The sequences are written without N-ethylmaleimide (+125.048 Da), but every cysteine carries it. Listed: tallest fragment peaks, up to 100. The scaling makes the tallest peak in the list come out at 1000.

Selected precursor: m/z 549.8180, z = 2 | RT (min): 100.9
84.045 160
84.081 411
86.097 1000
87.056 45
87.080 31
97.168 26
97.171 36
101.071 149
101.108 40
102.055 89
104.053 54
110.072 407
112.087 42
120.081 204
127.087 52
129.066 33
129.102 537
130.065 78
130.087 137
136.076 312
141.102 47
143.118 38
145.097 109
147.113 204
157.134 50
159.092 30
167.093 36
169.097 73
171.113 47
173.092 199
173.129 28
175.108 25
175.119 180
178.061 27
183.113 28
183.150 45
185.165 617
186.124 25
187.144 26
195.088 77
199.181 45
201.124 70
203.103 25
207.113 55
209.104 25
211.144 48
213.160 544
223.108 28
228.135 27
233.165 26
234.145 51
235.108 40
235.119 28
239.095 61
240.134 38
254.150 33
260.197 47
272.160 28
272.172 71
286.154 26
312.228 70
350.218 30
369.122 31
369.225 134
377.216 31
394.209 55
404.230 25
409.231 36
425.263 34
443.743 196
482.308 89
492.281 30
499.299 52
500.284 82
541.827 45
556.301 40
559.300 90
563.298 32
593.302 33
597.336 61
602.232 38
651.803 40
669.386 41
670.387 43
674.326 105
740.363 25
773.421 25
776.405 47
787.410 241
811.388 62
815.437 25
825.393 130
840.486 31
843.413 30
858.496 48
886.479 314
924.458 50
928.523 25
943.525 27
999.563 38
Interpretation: VLVLDHQFK
Certainty: 99%
Molecular formula: C52H83N13O13
Intensity explained: 58%
Cleavages seen: 6 of 8
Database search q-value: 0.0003
Protein's organism: Drosophila melanogaster
Fragment annotation: 84.045 -> Q-NH3 immonium; 84.081 -> K-NH3 immonium; 86.097 -> L/I immonium; 101.071 -> Q immonium; 101.108 -> K immonium; 110.072 -> H immonium; 120.081 -> F immonium; 129.102 -> y1-H2O; 130.087 -> y1-NH3; 147.113 -> y1; 185.165 -> a2; 213.160 -> b2; 312.228 -> b3; 394.209 -> y6++; 404.230 -> y3-H2O; 443.743 -> y7++; 500.284 -> y8++; 559.300 -> y4; 674.326 -> y5; 787.410 -> y6; 886.479 -> y7; 999.563 -> y8

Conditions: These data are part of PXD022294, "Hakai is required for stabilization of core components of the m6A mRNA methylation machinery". The sample comes from Drosophila melanogaster. The sample: strain: S2R+; material: cells; genotype: control knockdown (lacZ dsRNA). Cleaved with trypsin. Precursors were fragmented using HCD; instrument: Q Exactive Plus.